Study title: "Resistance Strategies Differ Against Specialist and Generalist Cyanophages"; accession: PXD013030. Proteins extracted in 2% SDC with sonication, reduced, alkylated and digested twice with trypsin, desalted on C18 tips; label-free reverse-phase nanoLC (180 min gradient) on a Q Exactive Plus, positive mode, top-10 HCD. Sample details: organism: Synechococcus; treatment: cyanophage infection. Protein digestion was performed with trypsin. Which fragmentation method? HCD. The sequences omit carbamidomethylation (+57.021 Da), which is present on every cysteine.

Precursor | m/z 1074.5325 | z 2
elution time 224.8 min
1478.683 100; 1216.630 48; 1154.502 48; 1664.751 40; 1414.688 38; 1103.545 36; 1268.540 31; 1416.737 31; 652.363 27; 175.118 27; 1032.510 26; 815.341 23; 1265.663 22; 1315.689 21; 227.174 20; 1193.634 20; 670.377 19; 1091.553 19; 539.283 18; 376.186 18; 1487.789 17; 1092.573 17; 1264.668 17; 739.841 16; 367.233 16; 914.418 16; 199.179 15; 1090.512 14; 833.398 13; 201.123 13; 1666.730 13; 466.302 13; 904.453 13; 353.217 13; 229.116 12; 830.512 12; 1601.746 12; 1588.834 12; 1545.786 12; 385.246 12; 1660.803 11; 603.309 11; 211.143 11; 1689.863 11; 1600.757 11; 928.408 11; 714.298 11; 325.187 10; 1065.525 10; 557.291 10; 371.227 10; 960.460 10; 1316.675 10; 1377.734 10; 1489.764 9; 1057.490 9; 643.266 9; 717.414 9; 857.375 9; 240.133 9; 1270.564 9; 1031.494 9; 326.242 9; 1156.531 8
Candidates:
#1 LLGTVGEPINPEAWM(+15.99)WYR | 0.98
Bonds covered: 9 of 17; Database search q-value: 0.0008
Peak assignments: y11 = 1478.683, y8 = 1154.502, y13 = 1664.751, y11-CH4SO = 1414.688, y9 = 1268.540, b7-H2O = 652.363, y1 = 175.118, b2 = 227.174, b7 = 670.377, y11(2+) = 739.841, b4-H2O = 367.233, a2 = 199.179, y8-CH4SO = 1090.512, b5-H2O = 466.302, b4 = 385.246, y13-CH4SO = 1600.757, y6 = 928.408, internal PIN = 325.187, prec-H2O(2+) = 1065.525, internal LGTV = 371.227, y5 = 857.375